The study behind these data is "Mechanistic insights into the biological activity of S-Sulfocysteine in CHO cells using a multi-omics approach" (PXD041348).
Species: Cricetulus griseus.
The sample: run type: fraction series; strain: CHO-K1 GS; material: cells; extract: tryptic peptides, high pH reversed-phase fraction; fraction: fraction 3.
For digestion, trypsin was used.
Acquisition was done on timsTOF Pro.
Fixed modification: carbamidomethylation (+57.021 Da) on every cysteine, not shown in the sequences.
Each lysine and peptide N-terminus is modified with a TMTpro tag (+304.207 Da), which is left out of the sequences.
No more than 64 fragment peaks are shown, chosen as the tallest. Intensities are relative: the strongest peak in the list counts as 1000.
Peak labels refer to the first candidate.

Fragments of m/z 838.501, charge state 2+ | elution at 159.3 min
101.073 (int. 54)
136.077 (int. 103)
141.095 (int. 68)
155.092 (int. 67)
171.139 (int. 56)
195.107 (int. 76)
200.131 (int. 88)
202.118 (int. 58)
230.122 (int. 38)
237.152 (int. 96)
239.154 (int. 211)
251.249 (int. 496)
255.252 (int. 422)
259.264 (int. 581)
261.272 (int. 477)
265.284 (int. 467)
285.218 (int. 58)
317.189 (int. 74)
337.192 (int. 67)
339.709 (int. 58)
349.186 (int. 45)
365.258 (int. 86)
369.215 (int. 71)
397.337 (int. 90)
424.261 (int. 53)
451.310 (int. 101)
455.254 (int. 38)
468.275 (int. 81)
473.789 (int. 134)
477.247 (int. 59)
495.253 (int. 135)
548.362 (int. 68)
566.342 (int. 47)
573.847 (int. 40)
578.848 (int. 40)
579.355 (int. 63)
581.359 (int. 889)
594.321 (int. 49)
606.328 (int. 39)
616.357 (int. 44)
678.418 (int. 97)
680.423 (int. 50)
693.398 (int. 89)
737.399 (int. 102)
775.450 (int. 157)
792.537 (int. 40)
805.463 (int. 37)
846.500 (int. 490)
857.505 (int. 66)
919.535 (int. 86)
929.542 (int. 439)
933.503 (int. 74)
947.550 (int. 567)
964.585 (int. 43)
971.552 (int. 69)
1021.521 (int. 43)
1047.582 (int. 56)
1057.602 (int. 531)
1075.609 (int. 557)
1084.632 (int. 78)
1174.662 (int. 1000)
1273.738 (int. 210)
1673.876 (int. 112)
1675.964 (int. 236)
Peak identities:
136.077 → immonium Y
468.275 → b1
495.253 → PPATQ internal
581.359 → b2
594.321 → PPATQV internal
678.418 → b3
775.450 → b4
846.500 → b5
929.542 → b6-18
947.550 → b6
1057.602 → b7-18
1075.609 → b7
1174.662 → b8
1273.738 → b9
Putative peptide: YLPPATQVVLISA (near certain)
Monoisotopic mass: 1674.9881 Da
Intensity explained: 48%
Bond coverage: 9 of 12
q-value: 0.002
Stretches of unproven order: L10-A13